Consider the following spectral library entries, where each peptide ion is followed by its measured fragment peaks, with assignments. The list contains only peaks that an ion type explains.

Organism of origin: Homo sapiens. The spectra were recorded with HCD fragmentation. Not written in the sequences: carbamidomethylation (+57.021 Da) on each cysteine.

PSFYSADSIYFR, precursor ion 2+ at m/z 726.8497
[
[120.082, 30] <imm(F)>
[136.077, 12] <imm(Y)>
[157.099, 26] <a2+>
[167.083, 24] <b2-H2O+>
[175.120, 10] <y1+>
[185.094, 39] <b2+>
[314.153, 38] <b3-H2O+>
[322.190, 6] <y2+>
[332.163, 29] <b3+>
[467.235, 15] <a4+>
[468.232, 7] <y3-NH3+>
[485.255, 11] <y3+>
[495.233, 6] <b4+>
[598.340, 5] <y4+>
[685.372, 49] <y5+>
[768.328, 5] <b7+>
[800.400, 29] <y6+>
[871.434, 55] <y7+>
[958.470, 100] <y8+>
[1121.536, 67] <y9+>
[1268.604, 43] <y10+>
[1355.639, 45] <y11+>
]
Confidence: 0.99